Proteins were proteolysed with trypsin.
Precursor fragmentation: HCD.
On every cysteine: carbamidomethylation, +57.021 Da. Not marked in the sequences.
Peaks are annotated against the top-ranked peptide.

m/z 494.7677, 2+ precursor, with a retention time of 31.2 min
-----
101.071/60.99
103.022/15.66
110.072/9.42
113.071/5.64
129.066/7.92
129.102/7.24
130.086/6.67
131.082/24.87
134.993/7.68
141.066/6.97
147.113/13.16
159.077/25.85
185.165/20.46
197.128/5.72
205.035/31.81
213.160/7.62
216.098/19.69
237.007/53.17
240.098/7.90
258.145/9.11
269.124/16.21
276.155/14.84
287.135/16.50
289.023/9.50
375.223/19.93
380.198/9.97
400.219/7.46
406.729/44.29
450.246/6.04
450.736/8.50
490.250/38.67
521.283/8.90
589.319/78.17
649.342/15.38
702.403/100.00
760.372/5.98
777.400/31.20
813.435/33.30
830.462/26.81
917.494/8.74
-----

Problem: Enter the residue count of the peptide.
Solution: Residue count: 9.

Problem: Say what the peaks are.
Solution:
ion	m/z
y1	147.113
y2	276.155
y3	375.223
y4	490.250
y5	589.319
y6	702.403
y7	830.462
y8	917.494
b2	159.077
b3	287.135
b4	400.219
y1-H2O	129.102
y1-NH3	130.086
y2-H2O	258.145
y7-NH3	813.435
y7-H2O^2+	406.729
y8-H2O^2+	450.246
y8-NH3^2+	450.736
b2-H2O	141.066
b3-H2O	269.124
a2	131.082
int LV-CO	185.165
int LV	213.160
int SQ	216.098
imm(Q)	101.071

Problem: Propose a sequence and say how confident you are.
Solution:
  ASQLVDVEK, probability 0.99

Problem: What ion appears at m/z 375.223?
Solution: Peak m/z 375.223 -> y3: the last 3 residues (VEK), charge 1+.

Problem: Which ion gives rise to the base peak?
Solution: That peak, m/z 702.403, is y6: the last 6 residues (LVDVEK), charge 1+.

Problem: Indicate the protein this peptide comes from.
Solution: DNA excision repair protein ERCC-6 (ERCC6, Q03468), residues 123 to 131.